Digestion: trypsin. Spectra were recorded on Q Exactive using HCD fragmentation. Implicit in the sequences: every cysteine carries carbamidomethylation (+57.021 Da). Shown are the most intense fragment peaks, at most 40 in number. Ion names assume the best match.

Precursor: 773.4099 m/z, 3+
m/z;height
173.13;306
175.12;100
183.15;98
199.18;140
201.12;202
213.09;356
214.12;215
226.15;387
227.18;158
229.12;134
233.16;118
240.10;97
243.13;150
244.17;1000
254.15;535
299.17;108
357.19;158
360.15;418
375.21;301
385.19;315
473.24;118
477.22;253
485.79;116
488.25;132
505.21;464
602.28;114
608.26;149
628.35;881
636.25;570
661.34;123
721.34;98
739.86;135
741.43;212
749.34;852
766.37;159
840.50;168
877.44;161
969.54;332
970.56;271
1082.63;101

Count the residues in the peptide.
20 residues long.

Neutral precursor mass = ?
The value is 2317.208 Da, the product of (m/z − 1.00728) and 3.

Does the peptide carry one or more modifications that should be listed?
Yes (cyclisation to pyroglutamate on the N-terminus).

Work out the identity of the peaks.
201.12 is internal EV-CO; 213.09 is internal PD; 226.15 is y2-H2O; 229.12 is internal EV; 240.10 is b2; 243.13 is internal IE; 244.17 is y2; 254.15 is internal PGV; 357.19 is y3-H2O; 360.15 is internal PDF; 375.21 is y3; 385.19 is internal PGVM; 473.24 is internal PDFI; 477.22 is a4; 488.25 is internal KPDF; 505.21 is b4; 602.28 is internal PDFIE; 608.26 is a5; 628.35 is y6; 636.25 is b5; 739.86 is b12^2+; 741.43 is y7; 749.34 is b6; 840.50 is y8; 877.44 is b7; 969.54 is y9; 1082.63 is y10

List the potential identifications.
  [Gln->pyro-Glu]-QQQHMIKPDFIEVLPGVMPK [99%]

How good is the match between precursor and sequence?
A theoretical m/z of 773.4060 puts the error at +5.0 ppm.

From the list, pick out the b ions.
b2, b4, b5, b6, b7 and b12.

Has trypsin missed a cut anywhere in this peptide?
It has none.